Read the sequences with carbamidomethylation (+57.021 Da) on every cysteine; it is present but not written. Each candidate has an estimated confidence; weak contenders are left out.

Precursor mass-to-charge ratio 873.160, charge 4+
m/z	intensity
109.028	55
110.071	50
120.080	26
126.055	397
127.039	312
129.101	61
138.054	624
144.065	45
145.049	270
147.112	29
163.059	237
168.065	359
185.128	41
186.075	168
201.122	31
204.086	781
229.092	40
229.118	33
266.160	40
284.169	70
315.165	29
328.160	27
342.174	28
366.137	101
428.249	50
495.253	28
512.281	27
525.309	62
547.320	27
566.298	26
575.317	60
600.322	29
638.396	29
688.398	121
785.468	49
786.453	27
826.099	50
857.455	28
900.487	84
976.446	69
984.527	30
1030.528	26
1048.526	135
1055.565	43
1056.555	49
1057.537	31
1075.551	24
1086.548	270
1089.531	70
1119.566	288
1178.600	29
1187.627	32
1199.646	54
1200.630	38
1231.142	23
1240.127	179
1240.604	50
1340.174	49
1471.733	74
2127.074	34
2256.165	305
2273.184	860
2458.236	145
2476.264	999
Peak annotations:
147.112 → y1
284.169 → y2
525.309 → y4
638.396 → y5
785.468 → y6
900.487 → y7
1086.548 → y9
1199.646 → y10
600.322 → y10²⁺
1471.733 → y13
315.165 → b3
428.249 → b4
575.317 → b5
688.398 → b6
1187.627 → b11
2127.074 → b19
129.101 → y1-H2O
266.160 → y2-H2O
1056.555 → b10-H2O
1057.537 → b10-NH3
547.320 → a5
138.054 → HexNAc fragment
144.065 → HexNAc fragment
168.065 → HexNAc-2H2O
186.075 → HexNAc-H2O
204.086 → HexNAc
366.137 → HexHexNAc
826.099 → Y1³⁺
1340.174 → Y2²⁺
2273.184 → Y0
2476.264 → Y1
201.122 → internal DI-CO
229.118 → internal DI
110.071 → imm(H)
120.080 → imm(F)
Best match: KADIFIN[Glycan:HexNAc2Hex5]GSQLGEDFIQLHK, probability 90%
Formula: C149H237N29O66; Theoretical neutral mass: 3488.6080 Da; Matched intensity: 65%; Backbone bonds with an ion: 13 of 19; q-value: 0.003; Taxon: Homo sapiens; Precursor neutral mass: 3488.611 Da; Residues the ladder does not order: K1-D3, G8-Q10, G12-E13, Q17-L18

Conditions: The analysed material came from Homo sapiens. The sample: strain: peripheral blood mononuclear cells; material: whole cell lysate; extract: affinity pull-down on immobilised UNC0965 (biotinylated UNC0638). The proteins had been digested by trypsin. The measurements were made on Q Exactive. Fragment m/z values are singly charged equivalents where a charge could be assigned, and as recorded otherwise.